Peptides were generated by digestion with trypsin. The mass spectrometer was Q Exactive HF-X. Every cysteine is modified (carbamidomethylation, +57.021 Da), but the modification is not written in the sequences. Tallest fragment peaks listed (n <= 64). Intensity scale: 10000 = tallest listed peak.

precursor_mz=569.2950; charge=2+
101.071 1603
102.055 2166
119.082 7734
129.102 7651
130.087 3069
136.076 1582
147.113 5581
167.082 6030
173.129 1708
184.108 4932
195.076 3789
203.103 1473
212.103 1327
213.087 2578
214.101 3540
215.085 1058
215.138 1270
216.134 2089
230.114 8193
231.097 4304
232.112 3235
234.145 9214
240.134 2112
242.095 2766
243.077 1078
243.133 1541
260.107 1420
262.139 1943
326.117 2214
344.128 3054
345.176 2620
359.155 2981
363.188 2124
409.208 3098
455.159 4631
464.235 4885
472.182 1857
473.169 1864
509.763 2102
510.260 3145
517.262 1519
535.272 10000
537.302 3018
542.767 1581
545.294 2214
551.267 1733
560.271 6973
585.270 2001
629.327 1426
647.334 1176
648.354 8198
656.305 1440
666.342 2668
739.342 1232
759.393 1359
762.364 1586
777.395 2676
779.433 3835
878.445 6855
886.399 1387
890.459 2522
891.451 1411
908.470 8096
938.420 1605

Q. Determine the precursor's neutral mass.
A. Result 1136.575 Da; calc: (m/z − 1.00728) × 2.

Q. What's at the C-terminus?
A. The residue is lysine (K).

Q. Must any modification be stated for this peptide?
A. Nope.

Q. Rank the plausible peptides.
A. TQELEKFDK
Reliability: almost certain, 99%

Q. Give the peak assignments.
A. {"imm. Q": 101.071, "imm. E": 102.055, "y1-H2O": 129.102, "y1-NH3": 130.087, "y1": 147.113, "b2-H2O": 212.103, "b2-NH3": 213.087, "b2": 230.114, "y2": 262.139, "b3": 359.155, "y3": 409.208, "y8-H2O^2+": 509.763, "y8-NH3^2+": 510.260, "y4": 537.302, "y5": 666.342, "y6": 779.433, "y7-H2O": 890.459, "y7-NH3": 891.451, "y7": 908.470}

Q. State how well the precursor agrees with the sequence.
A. Calculated m/z 569.2930 implies an error of +3.6 ppm.

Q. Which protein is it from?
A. Thymosin beta (DPMN_113171, A0A9D4KH13, Dreissena polymorpha), residues 76 to 84.